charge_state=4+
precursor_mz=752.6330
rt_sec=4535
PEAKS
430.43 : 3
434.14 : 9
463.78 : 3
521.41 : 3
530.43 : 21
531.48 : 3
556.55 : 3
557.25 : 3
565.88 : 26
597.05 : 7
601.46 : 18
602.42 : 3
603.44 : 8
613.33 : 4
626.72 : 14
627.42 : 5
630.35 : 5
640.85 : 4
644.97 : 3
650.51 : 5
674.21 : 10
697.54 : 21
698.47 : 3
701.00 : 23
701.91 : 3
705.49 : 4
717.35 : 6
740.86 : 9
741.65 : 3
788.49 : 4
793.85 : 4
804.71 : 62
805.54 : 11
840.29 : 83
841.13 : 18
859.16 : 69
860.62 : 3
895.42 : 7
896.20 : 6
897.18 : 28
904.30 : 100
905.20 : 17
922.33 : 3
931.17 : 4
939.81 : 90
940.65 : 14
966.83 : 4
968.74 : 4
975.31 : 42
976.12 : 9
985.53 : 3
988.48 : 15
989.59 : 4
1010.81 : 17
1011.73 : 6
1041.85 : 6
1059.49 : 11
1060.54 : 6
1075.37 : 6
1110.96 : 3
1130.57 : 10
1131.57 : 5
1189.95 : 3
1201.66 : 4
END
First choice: DGFNPVSAAEAAAQADVIQILTQDHVQAK
ID confidence: 0.99
Other candidates: -
Mods: none; Chemical formula: C130H207N37O45
Identified fragments: b4 (434.14), y8 2+ (463.78), b11 2+ (530.43), b12 2+ (565.88), b13 2+ (601.46), b6-NH3 (613.33), y17 3+ (626.72), b6 (630.35), y11 2+ (640.85), y19 3+ (674.21), y12 2+ or y6 (697.54), b15 2+ (701.00), b7 (717.35), y21 3+ (740.86), b8 (788.49), y14 2+ (804.71), y15 2+ (840.29), y25 3+ (859.16), y26 3+ (897.18), y16 2+ (904.30), y17 2+ (939.81), y18 2+ (975.31), b10 (988.48), b10 isotope (989.59), y19 2+ (1010.81), b11 (1059.49), b11 isotope (1060.54), b12 (1130.57), b12 isotope (1131.57), b13 (1201.66)

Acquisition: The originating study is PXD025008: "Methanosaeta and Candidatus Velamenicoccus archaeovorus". Conditions of this sample: run type: fraction series; organism: Methanosaeta and Candidatus Velamenicoccus archaeovorus (enrichment culture); material: cells; medium: methanogenic medium with limonene as carbon source; fraction: gel slice 10. The peptides come from proteins digested with trypsin. Measured on LTQ Orbitrap Velos (CID). Fragment masses are of low resolution, good to about 0.5 m/z.